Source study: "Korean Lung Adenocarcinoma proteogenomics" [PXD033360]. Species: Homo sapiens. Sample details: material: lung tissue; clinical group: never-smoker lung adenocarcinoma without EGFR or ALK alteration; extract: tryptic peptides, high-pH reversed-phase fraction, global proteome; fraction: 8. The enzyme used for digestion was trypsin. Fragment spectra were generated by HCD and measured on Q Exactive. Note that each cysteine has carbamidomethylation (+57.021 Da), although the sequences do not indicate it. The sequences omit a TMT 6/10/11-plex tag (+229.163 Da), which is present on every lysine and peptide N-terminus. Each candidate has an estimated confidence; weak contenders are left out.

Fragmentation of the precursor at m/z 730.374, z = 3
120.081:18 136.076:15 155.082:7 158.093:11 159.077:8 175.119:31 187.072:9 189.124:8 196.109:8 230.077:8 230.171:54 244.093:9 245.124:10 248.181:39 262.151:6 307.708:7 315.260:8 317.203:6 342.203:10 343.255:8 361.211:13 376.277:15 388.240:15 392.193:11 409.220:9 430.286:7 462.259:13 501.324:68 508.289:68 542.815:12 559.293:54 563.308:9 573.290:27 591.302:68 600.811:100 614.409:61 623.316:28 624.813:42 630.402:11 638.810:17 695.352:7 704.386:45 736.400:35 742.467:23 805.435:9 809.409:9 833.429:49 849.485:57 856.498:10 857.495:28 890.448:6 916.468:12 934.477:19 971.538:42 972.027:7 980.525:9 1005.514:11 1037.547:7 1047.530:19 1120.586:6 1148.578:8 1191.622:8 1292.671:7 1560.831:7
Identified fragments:
- y1 +R, 175.119
- y2 +S, 262.151
- y3 +F, 409.220
- y4 +V, 508.289
- y5 +D, 623.316
- y6 +I, 736.400
- y7 +I, 849.485
- y8 +M, 980.525
- y9 +G, 1037.547
- b1 +M, 361.211
- b2 +T, 462.259
- b3 +E, 591.302
- b4 +L, 704.386
- b5 +E, 833.429
- b6 +T, 934.477
- b7 +A, 1005.514
- y1-NH3, 158.093
- y2-NH3, 245.124
- y3-NH3, 392.193
- y3-H2O 2+, 196.109
- y10-CH4SO, 1120.586
- y11-CH4SO, 1191.622
- y12-CH4SO, 1292.671
- b3-H2O, 573.290
- b6-H2O, 916.468
- a3, 563.308
- a5, 805.435
- internal-IID, 342.203
- immonium F, 120.081
- whole tag, 230.171
Proposed peptides:
* MTELETAM(ox)GMIIDVFSR (confidence 90%)
Formula: C91[13C]4H158N21[15N]O30S3; Theoretical neutral mass: 2188.0781 Da; Matched intensity: 49%; Bonds covered: 16 of 16; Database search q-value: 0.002; From protein: Protein S100-P (S100P, P25815); Residues: 1-17; Species: Homo sapiens